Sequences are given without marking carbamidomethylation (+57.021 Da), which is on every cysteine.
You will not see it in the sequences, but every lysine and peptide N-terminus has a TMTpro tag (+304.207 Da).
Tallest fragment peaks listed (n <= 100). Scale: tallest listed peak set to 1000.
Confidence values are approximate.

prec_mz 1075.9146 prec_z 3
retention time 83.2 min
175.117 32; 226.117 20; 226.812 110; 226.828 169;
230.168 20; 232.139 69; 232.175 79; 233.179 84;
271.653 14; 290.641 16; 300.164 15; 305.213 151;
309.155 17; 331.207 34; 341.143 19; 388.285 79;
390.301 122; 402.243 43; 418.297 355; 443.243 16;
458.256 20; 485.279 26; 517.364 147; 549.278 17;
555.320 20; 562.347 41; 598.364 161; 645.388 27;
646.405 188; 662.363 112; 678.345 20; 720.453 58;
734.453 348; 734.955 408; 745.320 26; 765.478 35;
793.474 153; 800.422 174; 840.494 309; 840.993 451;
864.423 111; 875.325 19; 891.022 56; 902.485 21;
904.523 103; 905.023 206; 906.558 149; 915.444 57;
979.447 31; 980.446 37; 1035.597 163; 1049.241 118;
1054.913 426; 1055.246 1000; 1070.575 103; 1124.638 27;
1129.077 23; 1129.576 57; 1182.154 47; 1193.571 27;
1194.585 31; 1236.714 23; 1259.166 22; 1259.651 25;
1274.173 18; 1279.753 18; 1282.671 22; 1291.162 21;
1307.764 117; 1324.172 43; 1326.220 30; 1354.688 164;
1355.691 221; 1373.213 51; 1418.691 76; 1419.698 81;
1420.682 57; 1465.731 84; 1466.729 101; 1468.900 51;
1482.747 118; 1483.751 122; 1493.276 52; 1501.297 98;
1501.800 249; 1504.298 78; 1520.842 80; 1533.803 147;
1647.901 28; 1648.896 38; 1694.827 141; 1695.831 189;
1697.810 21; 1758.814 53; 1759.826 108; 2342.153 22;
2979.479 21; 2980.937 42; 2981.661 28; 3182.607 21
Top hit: IVEFIEKPDQPQTLDSDIM[Oxidation]AVGR
Assignment confidence: 0.65
Alternative assignments: IVEFIEKPDQPQTLDSDLM[Oxidation]AVGR (prob. 0.35)
Measured neutral mass: 3224.722 Da
Ion assignments (best match): 175.117 (y1); 232.139 (y2); 305.213 (tag ion); 331.207 (y3); 341.143 (internal PDQ); 390.301 (a1); 402.243 (y4); 418.297 (b1); 485.279 (y5-CH4SO); 517.364 (b2); 549.278 (y5); 598.364 (y6-CH4SO); 645.388 (internal KPD); 646.405 (b3); 662.363 (y6); 734.453 (b7(2+)); 734.955 (b7(2+) 13C); 765.478 (a4); 793.474 (b4); 800.422 (y8-CH4SO); 840.494 (b9(2+)); 840.993 (b9(2+) 13C); 864.423 (y8); 904.523 (b10(2+)); 905.023 (b10(2+) 13C); 906.558 (b5); 915.444 (y9-CH4SO); 979.447 (y9); 980.446 (y9 13C); 1035.597 (b6); 1129.576 (y11-CH4SO); 1193.571 (y11); 1274.173 (b17-NH3(2+)); 1282.671 (b17(2+)); 1354.688 (y13-CH4SO); 1355.691 (y13-CH4SO 13C); 1418.691 (y13); 1419.698 (y13 13C); 1482.747 (y14-CH4SO); 1483.751 (y14-CH4SO 13C); 1694.827 (y16-CH4SO); 1695.831 (y16-CH4SO 13C); 1758.814 (y16); 1759.826 (y16 13C)

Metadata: Enzymatic digestion was performed using trypsin. Measurements were performed with Orbitrap Fusion Lumos as the instrument.